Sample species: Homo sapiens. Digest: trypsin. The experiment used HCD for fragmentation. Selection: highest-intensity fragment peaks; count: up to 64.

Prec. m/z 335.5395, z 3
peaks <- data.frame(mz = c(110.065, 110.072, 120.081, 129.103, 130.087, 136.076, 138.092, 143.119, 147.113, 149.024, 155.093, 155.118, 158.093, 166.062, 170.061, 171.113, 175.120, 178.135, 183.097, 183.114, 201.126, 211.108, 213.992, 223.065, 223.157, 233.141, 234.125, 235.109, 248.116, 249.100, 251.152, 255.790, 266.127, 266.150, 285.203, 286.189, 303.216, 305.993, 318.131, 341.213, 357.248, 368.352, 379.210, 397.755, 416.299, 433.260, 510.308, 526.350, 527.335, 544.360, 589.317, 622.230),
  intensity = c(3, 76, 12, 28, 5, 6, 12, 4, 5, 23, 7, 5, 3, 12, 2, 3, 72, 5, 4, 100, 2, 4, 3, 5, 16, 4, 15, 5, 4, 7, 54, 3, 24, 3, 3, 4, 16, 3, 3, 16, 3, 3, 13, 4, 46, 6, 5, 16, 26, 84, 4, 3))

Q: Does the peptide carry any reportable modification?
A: Reportable modification: yes; cyclisation to pyroglutamate on the N-terminus.

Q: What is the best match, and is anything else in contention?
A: [-17.0265]-QVLHQLKR
Estimated probability: 99%

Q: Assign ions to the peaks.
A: 110.072 is imm. H, 158.093 is y1-NH3, 175.120 is y1, 183.114 is a2, 211.108 is b2, 223.157 is int(LH-CO), 251.152 is int(LH), 266.127 is int(HQ), 285.203 is y2-H2O, 286.189 is y2-NH3, 303.216 is y2, 341.213 is y5²⁺, 379.210 is int(LHQ), 397.755 is y6²⁺, 416.299 is y3, 526.350 is y4-H2O, 527.335 is y4-NH3, 544.360 is y4, 589.317 is b5

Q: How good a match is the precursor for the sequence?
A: The error is +3.9 ppm, given a calculated m/z of 335.5382.

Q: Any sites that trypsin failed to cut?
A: It contains 1, located after K7.